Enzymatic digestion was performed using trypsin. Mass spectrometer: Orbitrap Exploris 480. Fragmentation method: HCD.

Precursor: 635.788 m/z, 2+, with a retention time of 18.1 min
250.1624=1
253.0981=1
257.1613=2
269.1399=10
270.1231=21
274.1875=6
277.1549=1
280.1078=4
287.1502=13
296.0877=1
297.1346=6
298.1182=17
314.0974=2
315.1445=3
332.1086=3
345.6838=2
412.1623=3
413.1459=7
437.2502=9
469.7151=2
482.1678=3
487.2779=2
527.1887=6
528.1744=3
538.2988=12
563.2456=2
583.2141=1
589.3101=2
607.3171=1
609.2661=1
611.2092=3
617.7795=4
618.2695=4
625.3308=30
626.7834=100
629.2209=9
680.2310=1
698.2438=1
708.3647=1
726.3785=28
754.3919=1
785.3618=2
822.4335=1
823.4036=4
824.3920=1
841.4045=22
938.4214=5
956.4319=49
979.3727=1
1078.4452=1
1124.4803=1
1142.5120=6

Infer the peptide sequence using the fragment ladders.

Precursor neutral mass is 1269.561 Da (m/z 635.788, charge state 2+).

y ladder, read from the C-terminal end, beginning with water plus a proton (19.018):
y2 274.1875: +255.1697 = a gap (could be R + V, in either order)
y3 437.2502: +163.0627 = Y
y4 538.2988: +101.0486 = T
y5 625.3308: +87.0320 = S
y6 726.3785: +101.0477 = T
y7 841.4045: +115.0260 = D
y8 956.4319: +115.0274 = D
y9 1142.5120: +186.0801 = W
From the last y ion to the whole peptide (MH+): 128.06 = Q

These steps get as far as QWDDTSTY[255.1697], leaving the gaps open.

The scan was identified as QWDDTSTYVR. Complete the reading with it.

255.1697 = VR (calculated 255.170)
The whole peptide comes to 1269.563 Da, against 1269.561 measured.

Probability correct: 99%
Identified fragments:
* 274.1875 = y2
* 437.2502 = y3
* 538.2988 = y4
* 625.3308 = y5
* 726.3785 = y6
* 841.4045 = y7
* 956.4319 = y8
* 1142.5120 = y9
* 315.1445 = b2
* 257.1613 = y2-NH3
* 607.3171 = y5-H2O
* 708.3647 = y6-H2O
* 938.4214 = y8-H2O
* 469.7151 = y8-H2O 2+
* 563.2456 = y9-NH3 2+
* 297.1346 = b2-H2O
* 298.1182 = b2-NH3
* 412.1623 = b3-H2O
* 413.1459 = b3-NH3
* 527.1887 = b4-H2O
* 528.1744 = b4-NH3
* 629.2209 = b5-NH3
* 979.3727 = b8-H2O
* 1078.4452 = b9-H2O
* 287.1502 = a2
* 626.7834 = precursor-H2O 2+
* 314.0974 = DDT-H2O internal
* 332.1086 = DDT internal